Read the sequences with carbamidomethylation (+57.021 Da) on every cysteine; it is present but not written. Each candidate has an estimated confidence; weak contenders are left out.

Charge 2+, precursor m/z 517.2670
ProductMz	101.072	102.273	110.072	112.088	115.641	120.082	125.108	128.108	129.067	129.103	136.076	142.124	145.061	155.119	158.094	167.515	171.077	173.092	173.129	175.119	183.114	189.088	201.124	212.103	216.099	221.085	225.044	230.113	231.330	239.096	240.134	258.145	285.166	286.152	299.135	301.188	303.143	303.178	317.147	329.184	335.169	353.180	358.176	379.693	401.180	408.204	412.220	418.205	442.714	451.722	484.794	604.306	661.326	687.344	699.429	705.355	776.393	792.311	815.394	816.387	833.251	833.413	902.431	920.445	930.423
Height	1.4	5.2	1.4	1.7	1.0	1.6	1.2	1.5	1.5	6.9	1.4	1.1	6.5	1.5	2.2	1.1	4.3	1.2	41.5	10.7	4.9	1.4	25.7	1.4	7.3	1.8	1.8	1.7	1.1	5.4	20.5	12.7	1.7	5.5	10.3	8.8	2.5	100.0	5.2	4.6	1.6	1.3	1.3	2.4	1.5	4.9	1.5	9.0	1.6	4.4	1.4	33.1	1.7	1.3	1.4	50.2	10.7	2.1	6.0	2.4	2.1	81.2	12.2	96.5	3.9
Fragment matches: 175.119 [y1], 303.178 [y2], 418.205 [y3], 705.355 [y5], 353.180 [y5^2+], 833.413 [y6], 920.445 [y7], 201.124 [b2], 329.184 [b3], 158.094 [y1-NH3], 285.166 [y2-H2O], 286.152 [y2-NH3], 401.180 [y3-NH3], 687.344 [y5-H2O], 815.394 [y6-H2O], 816.387 [y6-NH3], 408.204 [y6-H2O^2+], 902.431 [y7-H2O], 451.722 [y7-H2O^2+], 183.114 [b2-H2O], 173.129 [a2], 301.188 [a3], 216.099 [int(SQ)], 101.072 [imm. Q], 112.088 [imm. R-NH3]
Rank 1: LSQRMDQR, 30% / LSQRDMQR, 25%
Two adjacent residues could be the other way round.
Observed mass: 1032.519 Da

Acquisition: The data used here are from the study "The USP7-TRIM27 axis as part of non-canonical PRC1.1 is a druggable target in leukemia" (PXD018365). Organism(s): Homo sapiens. Recorded for this sample: strain: K562; genotype: expressing GFP-RING1B; treatment: vehicle (DMSO); extract: GFP-Trap pull-down. The digesting enzyme was trypsin. Acquisition: HCD on Q Exactive.